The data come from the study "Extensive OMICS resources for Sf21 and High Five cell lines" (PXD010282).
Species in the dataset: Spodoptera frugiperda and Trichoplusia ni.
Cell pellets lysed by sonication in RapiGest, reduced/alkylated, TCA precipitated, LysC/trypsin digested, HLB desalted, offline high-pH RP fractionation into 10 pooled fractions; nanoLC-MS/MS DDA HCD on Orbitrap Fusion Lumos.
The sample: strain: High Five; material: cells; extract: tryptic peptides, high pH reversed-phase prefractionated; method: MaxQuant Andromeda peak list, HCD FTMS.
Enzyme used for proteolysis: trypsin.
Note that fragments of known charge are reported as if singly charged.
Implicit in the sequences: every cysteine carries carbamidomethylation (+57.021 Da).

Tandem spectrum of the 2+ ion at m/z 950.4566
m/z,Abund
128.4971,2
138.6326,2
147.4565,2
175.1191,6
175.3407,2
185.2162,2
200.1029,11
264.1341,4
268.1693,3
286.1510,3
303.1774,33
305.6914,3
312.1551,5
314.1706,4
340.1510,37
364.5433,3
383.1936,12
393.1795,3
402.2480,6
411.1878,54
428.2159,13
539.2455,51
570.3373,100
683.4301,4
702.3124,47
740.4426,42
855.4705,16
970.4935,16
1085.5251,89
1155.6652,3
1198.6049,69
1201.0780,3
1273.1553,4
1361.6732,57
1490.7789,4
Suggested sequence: (-17.03)-QDLAQYIDDDGLPAVGAR, firm
Molecular formula: C82H126N22O30
Theoretical neutral mass: 1898.9010 Da
Mass error: -1.2 ppm
Matched intensity: 93%
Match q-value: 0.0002
Fragment annotation:
175.12,y1
200.10,AQ internal
286.15,y3-NH3
303.18,y3
312.16,a3
340.15,b3
383.19,a4
393.18,b4-H2O
402.25,y4
411.19,b4
428.22,DLAQ internal
539.25,b5
570.34,y6
702.31,b6
740.44,y8
855.47,y9
970.49,y10
1085.53,y11
1198.60,y12
1361.67,y13